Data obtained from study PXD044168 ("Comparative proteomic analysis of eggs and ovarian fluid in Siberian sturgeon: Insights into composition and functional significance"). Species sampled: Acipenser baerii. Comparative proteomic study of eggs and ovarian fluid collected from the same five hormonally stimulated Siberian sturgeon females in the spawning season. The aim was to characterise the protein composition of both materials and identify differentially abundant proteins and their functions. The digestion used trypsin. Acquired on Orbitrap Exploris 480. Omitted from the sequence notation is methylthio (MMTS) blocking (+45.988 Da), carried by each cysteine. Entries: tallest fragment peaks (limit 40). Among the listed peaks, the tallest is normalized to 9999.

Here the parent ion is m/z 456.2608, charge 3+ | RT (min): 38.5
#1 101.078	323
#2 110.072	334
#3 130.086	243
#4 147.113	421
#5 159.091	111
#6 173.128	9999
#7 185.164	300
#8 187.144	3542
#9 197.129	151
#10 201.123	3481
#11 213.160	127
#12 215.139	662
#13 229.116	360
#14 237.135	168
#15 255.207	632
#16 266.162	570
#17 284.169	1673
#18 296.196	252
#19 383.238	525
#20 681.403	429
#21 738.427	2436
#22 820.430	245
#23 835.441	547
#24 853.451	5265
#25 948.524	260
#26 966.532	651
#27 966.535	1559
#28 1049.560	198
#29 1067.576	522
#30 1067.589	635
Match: SLVTLDGGQLVHK
Certainty: very high
PTMs: none
Monoisotopic mass: 1365.7616 Da
Mass error: -0.8 ppm
Intensity explained: 93%
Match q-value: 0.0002
Measured neutral mass: 1365.761 Da
Residues whose order the peaks leave open: S1-L2, G8-L10
Marked peaks: a2 (173.128), y8 (853.451), int. TL-CO (187.144), b2 (201.123), y7 (738.427), y2 (284.169), y9 (966.535), int. TL (215.139), b10-H2O (966.532), y10 (1067.589), y2-H2O (266.162), y8-H2O (835.441), y3 (383.238), y6 (681.403), y1 (147.113), immonium H (110.072), int. LV-CO (185.164), y9-H2O (948.524), y1-NH3 (130.086), y10-H2O (1049.560), int. VH (237.135), int. TL-H2O (197.129), int. LV (213.160)